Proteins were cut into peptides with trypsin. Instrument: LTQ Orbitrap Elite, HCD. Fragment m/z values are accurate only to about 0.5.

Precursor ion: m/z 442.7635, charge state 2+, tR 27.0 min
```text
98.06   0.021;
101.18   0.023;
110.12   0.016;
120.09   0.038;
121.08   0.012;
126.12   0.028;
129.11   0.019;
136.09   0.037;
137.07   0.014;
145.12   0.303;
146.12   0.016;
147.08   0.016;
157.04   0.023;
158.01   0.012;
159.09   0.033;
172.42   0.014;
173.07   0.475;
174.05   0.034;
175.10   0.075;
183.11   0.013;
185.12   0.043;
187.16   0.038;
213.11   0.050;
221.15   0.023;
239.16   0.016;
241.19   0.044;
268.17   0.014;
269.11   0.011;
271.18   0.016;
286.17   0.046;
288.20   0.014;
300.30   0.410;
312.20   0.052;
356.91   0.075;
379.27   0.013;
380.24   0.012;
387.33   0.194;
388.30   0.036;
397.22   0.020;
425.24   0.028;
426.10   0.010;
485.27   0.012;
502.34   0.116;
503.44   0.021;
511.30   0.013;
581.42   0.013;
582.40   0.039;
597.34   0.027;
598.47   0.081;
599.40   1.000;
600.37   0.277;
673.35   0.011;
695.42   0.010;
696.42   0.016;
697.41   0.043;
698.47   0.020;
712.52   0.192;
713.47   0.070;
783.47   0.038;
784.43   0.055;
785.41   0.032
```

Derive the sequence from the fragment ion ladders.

The precursor sits at m/z 442.7635 with charge 2+, so the neutral mass is 883.512 Da.

y series | from C-terminus | start H2O + H+ (19.018):
y1 175.10: +156.08 = R
y3 387.33: +212.23 = a gap that fits D + P, or L/I + V (order open)
y4 502.34: +115.01 = D
y5 599.40: +97.06 = P
y6 712.52: +113.12 = L/I
y7 783.47: +70.95 = A
From the last y ion to the intact peptide (MH+): 101.05 = T

b series read N-terminus first; origin at a proton (1.007):
b2 173.07: +172.06 = a gap that fits A + T, or D + G (order open)
b3 286.17: +113.10 = L/I
b(n) 597.34: +311.17 = a stretch that the mass alone does not identify
Going from the last b ion to the whole peptide (MH+ minus water): 269.17 = a gap that fits L/I + R (order open)

Joining the ladders at b 597.34 and y 387.33: 99.14 = V
Joining the ladders at b 597.34 and y 175.10: 113.09 = L/I

Matched to TALPDVIR, 883.513 Da calc. The ladders do not distinguish L from I.

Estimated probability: 0.99
Peak annotations: 175.10 = y1, 387.33 = y3, 502.34 = y4, 599.40 = y5, 300.30 = y5^2+, 712.52 = y6, 356.91 = y6^2+, 783.47 = y7, 173.07 = b2, 286.17 = b3, 597.34 = b6, 157.04 = y1-H2O, 582.40 = y5-NH3, 145.12 = a2, 388.30 = y3 isotope, 503.44 = y4 isotope, 600.37 = y5 isotope, 713.47 = y6 isotope